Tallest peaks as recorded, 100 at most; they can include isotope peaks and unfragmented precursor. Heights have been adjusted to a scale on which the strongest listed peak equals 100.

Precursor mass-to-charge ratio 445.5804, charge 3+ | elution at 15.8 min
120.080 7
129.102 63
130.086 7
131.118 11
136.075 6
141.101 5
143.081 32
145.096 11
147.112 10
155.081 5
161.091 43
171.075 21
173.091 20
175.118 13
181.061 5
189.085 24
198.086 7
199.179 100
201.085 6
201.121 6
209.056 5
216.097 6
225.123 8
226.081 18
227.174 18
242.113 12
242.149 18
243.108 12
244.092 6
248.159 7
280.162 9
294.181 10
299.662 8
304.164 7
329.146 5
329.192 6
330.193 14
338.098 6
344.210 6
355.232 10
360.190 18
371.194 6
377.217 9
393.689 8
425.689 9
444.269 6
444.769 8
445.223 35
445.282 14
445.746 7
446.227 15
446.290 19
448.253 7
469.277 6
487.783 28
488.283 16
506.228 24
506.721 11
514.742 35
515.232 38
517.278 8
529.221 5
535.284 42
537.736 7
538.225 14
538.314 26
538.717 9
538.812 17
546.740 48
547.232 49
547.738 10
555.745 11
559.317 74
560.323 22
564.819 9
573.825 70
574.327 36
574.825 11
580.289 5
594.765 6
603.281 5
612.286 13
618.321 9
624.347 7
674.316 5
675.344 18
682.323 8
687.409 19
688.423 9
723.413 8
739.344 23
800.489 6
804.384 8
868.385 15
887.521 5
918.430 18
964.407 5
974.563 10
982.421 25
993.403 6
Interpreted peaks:
175.118,y1 +R
559.317,y5
280.162,y5 2+
687.409,y6 +K
344.210,y6 2+
800.489,y7 +L
887.521,y8 +S
974.563,y9 +S
487.783,y9 2+
573.825,y11 2+ +AT
624.347,y12 2+ +T
189.085,b2 +ST
564.819,y11-H2O 2+
171.075,b2-H2O
242.113,b3-H2O
161.091,a2
488.283,y9 2+ isotope
560.323,y5 isotope
574.327,y11 2+ isotope
574.825,y11 2+ 2nd isotope
Ranking: {"STATSSLKPSVTR": 0.99}
Mods: none | Formula: C55H99N17O21 | Explained intensity: 27% | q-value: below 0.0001 | Species: Caenorhabditis elegans | Observed mass: 1333.719 Da | Stretches of unproven order: A3-T4, P9-T12

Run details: Species of origin: Caenorhabditis elegans. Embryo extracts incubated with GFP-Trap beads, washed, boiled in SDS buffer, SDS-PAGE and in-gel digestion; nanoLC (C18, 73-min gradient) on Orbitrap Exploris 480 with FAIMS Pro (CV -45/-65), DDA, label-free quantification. Sample details: material: embryos; treatment: heat stress (26 °C); extract: GFP-Trap immunoprecipitation. Digestion protease: trypsin. Instrument: Orbitrap Exploris 480 (fragmentation by HCD).